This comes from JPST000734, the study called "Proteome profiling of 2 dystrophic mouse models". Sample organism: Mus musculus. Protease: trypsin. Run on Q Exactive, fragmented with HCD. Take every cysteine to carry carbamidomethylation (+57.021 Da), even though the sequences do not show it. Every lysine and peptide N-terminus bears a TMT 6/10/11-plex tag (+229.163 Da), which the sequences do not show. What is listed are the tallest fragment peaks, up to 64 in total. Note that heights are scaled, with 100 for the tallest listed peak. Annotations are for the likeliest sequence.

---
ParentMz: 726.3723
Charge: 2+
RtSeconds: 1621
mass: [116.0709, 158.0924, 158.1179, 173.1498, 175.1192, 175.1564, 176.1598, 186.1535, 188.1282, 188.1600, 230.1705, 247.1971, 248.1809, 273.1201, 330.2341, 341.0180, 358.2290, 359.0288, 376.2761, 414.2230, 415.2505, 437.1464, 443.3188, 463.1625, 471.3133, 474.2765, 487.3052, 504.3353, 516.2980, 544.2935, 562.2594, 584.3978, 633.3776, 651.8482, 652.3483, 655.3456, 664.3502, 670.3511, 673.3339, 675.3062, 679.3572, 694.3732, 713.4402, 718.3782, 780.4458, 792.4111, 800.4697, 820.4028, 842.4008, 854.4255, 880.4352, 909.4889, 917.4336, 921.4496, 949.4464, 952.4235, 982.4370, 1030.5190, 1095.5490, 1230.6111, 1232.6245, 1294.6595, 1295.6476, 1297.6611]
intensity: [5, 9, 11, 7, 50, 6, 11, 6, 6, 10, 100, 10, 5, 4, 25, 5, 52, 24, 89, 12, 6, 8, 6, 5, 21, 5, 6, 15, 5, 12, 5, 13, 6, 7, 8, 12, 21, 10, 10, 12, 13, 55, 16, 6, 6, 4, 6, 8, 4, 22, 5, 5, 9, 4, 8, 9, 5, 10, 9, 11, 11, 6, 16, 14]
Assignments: {"y1": 175.1192, "b1": 358.2290, "b2": 471.3133, "b3": 584.3978, "b4": 713.4402, "b5": 800.4697, "y1-NH3": 158.0924, "y2-NH3": 273.1201, "y6-CH4SO": 675.3062, "y8-CH4SO": 917.4336, "y9-CH4SO": 1030.5190, "a1": 330.2341, "a2": 443.3188, "parent-CH4SO^2": 694.3732, "intact tag": 230.1705}
Candidates, best first:
1) QILESM[+15.9949]QSDR: 0.99
PTMs: oxidation on M6 | Calculated monoisotopic mass: 1450.7289 Da | Precursor error: +0.8 ppm | Share of listed intensity explained: 43% | Organism: Mus musculus | Neutral mass: 1450.730 Da
Probable co-eluting peptide: QGEEFEQK [z=2] - y1 376.2761, b2 415.2505, y2 504.3353, b3 544.2935, y3 633.3776, b4 673.3339, y4 780.4458, b5 820.4028, y5 909.4889, b6 949.4464, y7 1095.5490